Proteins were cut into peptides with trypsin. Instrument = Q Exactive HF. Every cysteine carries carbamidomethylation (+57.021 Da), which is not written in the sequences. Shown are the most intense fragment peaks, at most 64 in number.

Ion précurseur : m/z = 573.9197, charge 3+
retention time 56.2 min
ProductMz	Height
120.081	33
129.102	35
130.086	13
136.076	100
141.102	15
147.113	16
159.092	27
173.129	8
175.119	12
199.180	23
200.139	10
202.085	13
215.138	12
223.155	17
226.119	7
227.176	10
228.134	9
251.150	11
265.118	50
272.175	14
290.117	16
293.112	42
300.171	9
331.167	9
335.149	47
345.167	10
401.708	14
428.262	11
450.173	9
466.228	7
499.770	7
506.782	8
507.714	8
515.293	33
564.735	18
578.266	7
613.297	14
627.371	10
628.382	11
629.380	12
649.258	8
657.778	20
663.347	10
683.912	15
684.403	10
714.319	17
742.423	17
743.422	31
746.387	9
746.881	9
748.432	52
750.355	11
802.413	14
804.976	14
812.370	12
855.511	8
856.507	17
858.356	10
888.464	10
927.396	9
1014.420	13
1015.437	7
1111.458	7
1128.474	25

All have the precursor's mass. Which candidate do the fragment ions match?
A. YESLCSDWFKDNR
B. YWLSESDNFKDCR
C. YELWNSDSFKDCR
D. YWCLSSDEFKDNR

C.

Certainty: confident
What each peak is:
m/z 120.081: immonium F
m/z 136.076: immonium Y
m/z 159.092: immonium W
m/z 175.119: y1+
m/z 265.118: a2+
m/z 272.175: int(LW-CO)
m/z 293.112: b2+
m/z 300.171: int(LW)
m/z 335.149: y2+
m/z 450.173: y3+
m/z 507.714: y8++
m/z 564.735: y9++
m/z 578.266: y4+
m/z 649.258: y10-NH3++
m/z 657.778: y10++
m/z 714.319: y11++
m/z 812.370: y6+
m/z 927.396: y7+
m/z 1014.420: y8+
m/z 1111.458: y9-NH3+
m/z 1128.474: y9+